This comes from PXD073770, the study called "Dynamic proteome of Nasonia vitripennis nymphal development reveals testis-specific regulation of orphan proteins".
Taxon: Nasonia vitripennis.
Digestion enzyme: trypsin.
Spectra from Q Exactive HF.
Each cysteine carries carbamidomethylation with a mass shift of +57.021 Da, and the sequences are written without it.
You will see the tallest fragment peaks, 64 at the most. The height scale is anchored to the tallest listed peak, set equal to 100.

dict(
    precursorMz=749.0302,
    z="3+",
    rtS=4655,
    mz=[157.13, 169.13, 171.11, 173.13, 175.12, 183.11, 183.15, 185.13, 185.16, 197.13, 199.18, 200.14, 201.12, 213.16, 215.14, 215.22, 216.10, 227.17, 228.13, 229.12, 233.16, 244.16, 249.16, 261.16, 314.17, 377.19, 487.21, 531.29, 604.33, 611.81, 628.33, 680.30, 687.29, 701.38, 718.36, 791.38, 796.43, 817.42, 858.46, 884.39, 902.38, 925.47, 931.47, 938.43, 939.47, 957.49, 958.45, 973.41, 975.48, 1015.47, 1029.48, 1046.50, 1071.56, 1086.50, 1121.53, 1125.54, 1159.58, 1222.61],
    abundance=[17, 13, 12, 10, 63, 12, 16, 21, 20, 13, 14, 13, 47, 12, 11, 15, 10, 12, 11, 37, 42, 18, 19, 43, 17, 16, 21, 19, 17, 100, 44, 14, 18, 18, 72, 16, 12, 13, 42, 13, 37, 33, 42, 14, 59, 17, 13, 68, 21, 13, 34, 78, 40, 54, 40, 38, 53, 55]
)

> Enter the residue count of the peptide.
Length: 19 residues.

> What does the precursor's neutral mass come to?
2244.069 Da, from (m/z − 1.00728) × 3.

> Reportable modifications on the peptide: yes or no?
Yes, the peptide is modified: oxidation on W18.

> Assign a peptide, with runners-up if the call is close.
KNDAEESQALLDNVNNLW(ox)R, good

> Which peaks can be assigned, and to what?
y1+ 175.12 | y2+ 377.19 | b9++ 487.21 | y4+ 604.33 | y10-NH3++ 628.33 | b6+ 687.29 | y5+ 718.36 | y6+ 817.42 | b8-H2O+ 884.39 | b8+ 902.38 | y7+ 931.47 | b9+ 973.41 | y8-NH3+ 1029.48 | y8+ 1046.50 | b10+ 1086.50 | y9+ 1159.58

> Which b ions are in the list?
b6, b8, b9 and b10.

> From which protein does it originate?
Tripeptidyl-peptidase 2 (100122357, A0A7M7IQV3), residues 1173 to 1191.

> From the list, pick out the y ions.
y1, y2, y4, y5, y6, y7, y8 and y9.

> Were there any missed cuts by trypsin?
No cut occurred after K1, so the count is 1.